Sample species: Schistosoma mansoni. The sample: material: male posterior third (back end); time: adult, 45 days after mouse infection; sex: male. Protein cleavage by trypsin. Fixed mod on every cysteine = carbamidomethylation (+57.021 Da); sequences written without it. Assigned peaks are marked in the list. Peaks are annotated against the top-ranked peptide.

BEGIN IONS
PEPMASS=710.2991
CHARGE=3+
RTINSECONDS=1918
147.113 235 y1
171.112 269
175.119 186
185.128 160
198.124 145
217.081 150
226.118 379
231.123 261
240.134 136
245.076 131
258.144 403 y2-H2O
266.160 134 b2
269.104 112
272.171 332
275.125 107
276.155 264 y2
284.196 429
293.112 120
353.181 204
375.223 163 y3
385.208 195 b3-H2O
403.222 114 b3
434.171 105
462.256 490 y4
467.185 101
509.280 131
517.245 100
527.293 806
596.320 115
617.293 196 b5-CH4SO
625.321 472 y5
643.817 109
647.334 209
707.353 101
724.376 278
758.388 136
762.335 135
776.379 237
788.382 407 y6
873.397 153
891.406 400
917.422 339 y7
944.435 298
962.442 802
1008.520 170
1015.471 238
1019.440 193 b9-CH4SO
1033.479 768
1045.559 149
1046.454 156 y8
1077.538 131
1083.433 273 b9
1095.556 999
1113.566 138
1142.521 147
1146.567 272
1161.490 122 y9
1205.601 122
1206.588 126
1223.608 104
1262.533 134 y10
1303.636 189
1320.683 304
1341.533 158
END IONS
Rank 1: KHHMM[Oxidation]GETDEEYYSVEK
Est. probability: 0.50
Next best: KHHM[Oxidation]MGETDEEYYSVEK 0.50
Measured neutral mass: 2127.875 Da